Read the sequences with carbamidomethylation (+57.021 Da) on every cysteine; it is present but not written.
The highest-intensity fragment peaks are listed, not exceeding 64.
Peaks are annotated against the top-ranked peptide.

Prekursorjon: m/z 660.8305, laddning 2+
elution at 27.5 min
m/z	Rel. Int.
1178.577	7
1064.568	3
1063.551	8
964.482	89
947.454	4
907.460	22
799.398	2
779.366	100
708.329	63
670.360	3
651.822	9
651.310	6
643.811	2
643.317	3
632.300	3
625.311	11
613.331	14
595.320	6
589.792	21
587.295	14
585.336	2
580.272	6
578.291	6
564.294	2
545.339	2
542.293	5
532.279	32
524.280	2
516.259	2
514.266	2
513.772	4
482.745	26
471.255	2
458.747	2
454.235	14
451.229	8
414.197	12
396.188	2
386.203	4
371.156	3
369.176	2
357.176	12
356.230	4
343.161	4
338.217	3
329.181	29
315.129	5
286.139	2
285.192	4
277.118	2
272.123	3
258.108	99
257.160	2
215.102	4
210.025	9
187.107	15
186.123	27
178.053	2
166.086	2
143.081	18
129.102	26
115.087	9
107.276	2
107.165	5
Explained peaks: 166.086 [y1 +F]; 451.229 [y3 +RE]; 580.272 [y4 +E]; 651.310 [y5 +A]; 708.329 [y6 +G]; 779.366 [y7 +A]; 907.460 [y8 +K]; 454.235 [y8^2]; 964.482 [y9 +G]; 482.745 [y9^2]; 1063.551 [y10 +V]; 532.279 [y10^2]; 1178.577 [y11 +D]; 589.792 [y11^2]; 625.311 [y12^2 +A]; 143.081 [b2 +AA]; 258.108 [b3 +D]; 357.176 [b4 +V]; 414.197 [b5 +G]; 542.293 [b6 +K]; 613.331 [b7 +A]; 513.772 [b11^2]; 578.291 [b12^2 +E]; 277.118 [y2-H2O]; 947.454 [y9-NH3]; 396.188 [b5-H2O]; 524.280 [b6-H2O]; 595.320 [b7-H2O]; 115.087 [a2]; 329.181 [a4]; 386.203 [a5]; 585.336 [a7]; 651.822 [parent-H2O^2]; 186.123 [int. GK]; 187.107 [int. DV-CO]; 215.102 [int. DV]; 257.160 [int. GKA]; 272.123 [int. DVG]; 285.192 [int. VGK]; 286.139 [int. ADV]; 343.161 [int. ADVG]; 356.230 [int. VGKA]
Possible sequences:
#1 AADVGKAGAEREF (confidence 0.99)
PTMs: none | Calculated monoisotopic mass: 1319.6470 Da | Bond coverage: 12 of 12 | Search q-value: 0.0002 | Protein match: ADP/ATP translocase 2 (SLC25A5, P05141) | Protein's organism: Homo sapiens | Neutral mass: 1319.646 Da | Order taken from the database: none

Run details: The sample under study is from Homo sapiens. Recorded for this sample: material: prefrontal cortex, sarkosyl-insoluble filament extract; clinical group: FTLD-TDP type C; extract: sarkosyl-insoluble, chymotrypsin digest; fraction: 1. Enzyme used for proteolysis: chymotrypsin. Tandem mass spectra were obtained on Q Exactive Plus by means of HCD fragmentation.